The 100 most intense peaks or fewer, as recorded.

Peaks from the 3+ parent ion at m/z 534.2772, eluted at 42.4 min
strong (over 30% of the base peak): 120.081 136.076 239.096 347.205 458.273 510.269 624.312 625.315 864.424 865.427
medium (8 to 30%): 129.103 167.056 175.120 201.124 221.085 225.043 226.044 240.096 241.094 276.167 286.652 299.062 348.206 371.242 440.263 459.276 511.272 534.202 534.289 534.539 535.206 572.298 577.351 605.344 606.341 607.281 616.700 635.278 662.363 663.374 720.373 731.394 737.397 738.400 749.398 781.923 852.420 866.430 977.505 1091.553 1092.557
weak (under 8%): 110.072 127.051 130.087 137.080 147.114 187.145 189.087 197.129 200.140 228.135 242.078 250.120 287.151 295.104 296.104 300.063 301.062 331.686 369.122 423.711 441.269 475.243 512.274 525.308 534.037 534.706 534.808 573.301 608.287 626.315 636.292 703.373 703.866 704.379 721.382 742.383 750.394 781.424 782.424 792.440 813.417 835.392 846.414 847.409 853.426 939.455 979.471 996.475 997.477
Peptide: RTLSFGSDLNYATR, 0.99
Molecular formula: C69H109N21O23 | Calculated mass: 1599.8005 Da | Protein match: Eukaryotic translation initiation factor 3 subunit A (EIF3A, Q14152) | Residues: 489-502 | Observed mass: 1599.810 Da
Explained peaks: 864.424 b(8) | 624.312 y(5) | 510.269 y(4) | 865.427 b(8) isotope | 347.205 y(3) | 458.273 b(4) | 120.081 immonium F | 136.076 immonium Y | 625.315 y(5) isotope | 662.363 b(6) | 605.344 b(5) | 737.397 y(6) | 607.281 y(5)-NH3 | 175.120 y(1) | 511.272 y(4) isotope | 276.167 y(2) | 866.430 b(8) 2nd isotope | 749.398 b(7) | 977.505 b(9) | 1091.553 b(10) | 738.400 y(6) isotope | 852.420 y(7) | 440.263 b(4)-H2O | 371.242 b(3) | 577.351 a(5) | 459.276 b(4) isotope | 720.373 y(6)-NH3 | 1092.557 b(10) isotope | 348.206 y(3) isotope | 201.124 LS internal | 423.711 b(8)-H2O++ | 846.414 b(8)-H2O | 847.409 b(8)-H2O isotope | 228.135 LN internal | 996.475 y(9) | 939.455 y(8) | 853.426 y(7) isotope | 331.686 b(6)++ | 608.287 y(5)-NH3 isotope | 512.274 y(4) 2nd isotope | 626.315 y(5) 2nd isotope | 835.392 y(7)-NH3 | 721.382 y(6)-NH3 isotope | 441.269 b(4)-H2O isotope | 997.477 y(9) isotope | 200.140 LN-CO internal | 137.080 immonium Y isotope

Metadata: Sampled organism(s): Homo sapiens. Method used for fragmentation: HCD.